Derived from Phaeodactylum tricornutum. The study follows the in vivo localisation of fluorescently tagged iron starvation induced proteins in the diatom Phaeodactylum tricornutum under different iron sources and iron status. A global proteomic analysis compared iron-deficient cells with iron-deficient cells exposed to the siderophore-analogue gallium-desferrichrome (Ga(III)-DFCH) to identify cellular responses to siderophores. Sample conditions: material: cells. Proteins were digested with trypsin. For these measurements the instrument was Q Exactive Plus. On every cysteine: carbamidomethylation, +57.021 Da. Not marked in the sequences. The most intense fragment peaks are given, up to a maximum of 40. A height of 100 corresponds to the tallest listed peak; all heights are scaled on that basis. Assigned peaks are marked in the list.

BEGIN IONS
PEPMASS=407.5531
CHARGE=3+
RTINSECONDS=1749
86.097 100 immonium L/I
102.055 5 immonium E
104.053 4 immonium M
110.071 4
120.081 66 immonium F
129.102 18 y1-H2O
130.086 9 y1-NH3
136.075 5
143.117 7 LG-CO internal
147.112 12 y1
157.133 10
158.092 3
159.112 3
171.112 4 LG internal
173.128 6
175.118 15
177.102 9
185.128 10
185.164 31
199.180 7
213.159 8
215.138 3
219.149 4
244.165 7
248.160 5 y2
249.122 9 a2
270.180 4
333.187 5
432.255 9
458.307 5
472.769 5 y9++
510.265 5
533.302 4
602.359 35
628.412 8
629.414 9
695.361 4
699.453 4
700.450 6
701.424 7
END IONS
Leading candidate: FELGRPAAMTK
Est. probability: 0.90
Modifications: none
Formula: C54H89N15O15S
Error: -0.7 ppm
Explained intensity: 51%
Bonds covered: 3 of 10
From protein: 40S ribosomal protein S8 (PTTT1_LOCUS1845, A0A8J9SD94)
Organism: Phaeodactylum tricornutum
Neutral mass: 1219.637 Da